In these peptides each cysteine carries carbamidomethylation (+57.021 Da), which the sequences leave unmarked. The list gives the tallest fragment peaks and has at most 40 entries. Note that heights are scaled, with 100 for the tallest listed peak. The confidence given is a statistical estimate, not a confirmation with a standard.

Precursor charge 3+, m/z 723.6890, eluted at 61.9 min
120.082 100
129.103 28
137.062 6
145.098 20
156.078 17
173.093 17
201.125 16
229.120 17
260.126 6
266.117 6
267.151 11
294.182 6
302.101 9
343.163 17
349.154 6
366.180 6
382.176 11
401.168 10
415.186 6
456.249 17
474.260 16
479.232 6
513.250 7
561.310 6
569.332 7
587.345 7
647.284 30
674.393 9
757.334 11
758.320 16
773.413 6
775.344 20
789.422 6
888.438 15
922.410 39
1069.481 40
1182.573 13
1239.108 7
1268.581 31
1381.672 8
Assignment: TASTIIADDVIFFQN(-nh3)APPEH [70%]
Observed mass: 2168.045 Da
Identified fragments:
120.082 100 imm. F
129.103 28 unassigned
137.062 6 unassigned
145.098 20 a2+
156.078 17 y1+
173.093 17 b2+
201.125 16 unassigned
229.120 17 unassigned
260.126 6 b3+
266.117 6 int N(-nh3)AP
267.151 11 unassigned
294.182 6 unassigned
302.101 9 int ADD
343.163 17 b4-H2O+
349.154 6 unassigned
366.180 6 unassigned
382.176 11 y3+
401.168 10 int ADDV
415.186 6 int IADD
456.249 17 b5-H2O+
474.260 16 b5+
479.232 6 y4+
513.250 7 unassigned
561.310 6 unassigned
569.332 7 b6-H2O+
587.345 7 b6+
647.284 30 y6+
674.393 9 unassigned
757.334 11 y7-H2O+
758.320 16 y7-NH3+
773.413 6 b8+
775.344 20 y7+
789.422 6 unassigned
888.438 15 b9+
922.410 39 y8+
1069.481 40 y9+
1182.573 13 y10+
1239.108 7 unassigned
1268.581 31 unassigned
1381.672 8 unassigned

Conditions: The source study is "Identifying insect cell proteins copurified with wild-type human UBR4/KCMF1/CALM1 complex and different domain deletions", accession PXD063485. Sample source (organism): Trichoplusia ni. Experimental condition: strain: High Five cells; material: purified recombinant human UBR4/KCMF1/CALM1 complex with copurified insect proteins; extract: HisTrap affinity and size-exclusion purification. Proteins were subjected to digestion with trypsin. Acquired on Orbitrap Exploris 480 with HCD.